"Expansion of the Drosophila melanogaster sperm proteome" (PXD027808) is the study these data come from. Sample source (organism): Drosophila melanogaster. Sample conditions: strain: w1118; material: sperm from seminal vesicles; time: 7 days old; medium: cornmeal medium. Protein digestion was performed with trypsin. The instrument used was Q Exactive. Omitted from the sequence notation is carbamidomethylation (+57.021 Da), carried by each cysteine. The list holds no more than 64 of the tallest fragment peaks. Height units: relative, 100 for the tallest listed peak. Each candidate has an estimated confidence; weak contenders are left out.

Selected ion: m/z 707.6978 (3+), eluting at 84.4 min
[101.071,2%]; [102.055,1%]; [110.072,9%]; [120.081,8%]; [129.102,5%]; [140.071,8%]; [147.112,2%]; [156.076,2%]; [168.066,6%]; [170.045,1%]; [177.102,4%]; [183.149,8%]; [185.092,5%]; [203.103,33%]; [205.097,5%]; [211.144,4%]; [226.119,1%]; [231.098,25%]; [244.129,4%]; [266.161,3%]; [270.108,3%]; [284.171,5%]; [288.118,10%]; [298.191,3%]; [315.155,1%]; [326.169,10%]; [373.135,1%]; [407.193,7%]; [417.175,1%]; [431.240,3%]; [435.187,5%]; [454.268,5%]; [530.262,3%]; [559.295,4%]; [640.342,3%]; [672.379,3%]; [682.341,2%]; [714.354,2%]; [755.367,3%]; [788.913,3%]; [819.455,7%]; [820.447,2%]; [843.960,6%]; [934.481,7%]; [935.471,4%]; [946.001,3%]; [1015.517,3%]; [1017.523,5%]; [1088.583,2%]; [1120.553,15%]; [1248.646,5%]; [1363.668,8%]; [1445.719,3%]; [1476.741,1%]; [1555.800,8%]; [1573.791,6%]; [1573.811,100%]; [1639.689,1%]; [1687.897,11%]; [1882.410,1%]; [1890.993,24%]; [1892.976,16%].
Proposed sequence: TEGFLPIDKWDFIQFHK (99%)
Chemical formula: C103H145N23O26; Calculated monoisotopic mass: 2120.0731 Da; Mass error: -0.7 ppm; Explained intensity: 81%; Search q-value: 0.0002; Protein match: Male fertility factor kl3 (kl-3, A8Y5B7); Position in protein: 915-931
Ions assigned: 147.112 = y1, 284.171 = y2, 431.240 = y3, 559.295 = y4, 672.379 = y5, 819.455 = y6, 934.481 = y7, 1120.553 = y8, 1248.646 = y9, 1363.668 = y10, 682.341 = y10^2, 1476.741 = y11, 1573.811 = y12, 843.960 = y13^2, 1890.993 = y15, 946.001 = y15^2, 231.098 = b2, 288.118 = b3, 435.187 = b4, 129.102 = y1-18, 266.161 = y2-18, 1555.800 = y12-18, 270.108 = b3-18, 417.175 = b4-18, 530.262 = b5-18, 203.103 = a2, 407.193 = a4, 177.102 = internal-GF-28, 183.149 = internal-LP-28, 205.097 = internal-GF, 211.144 = internal-LP, 244.129 = internal-DK, 326.169 = internal-PID, 454.268 = internal-PIDK, 640.342 = internal-PIDKW, 755.367 = internal-PIDKWD, 101.071 = immonium Q, 102.055 = immonium E, 110.072 = immonium H, 120.081 = immonium F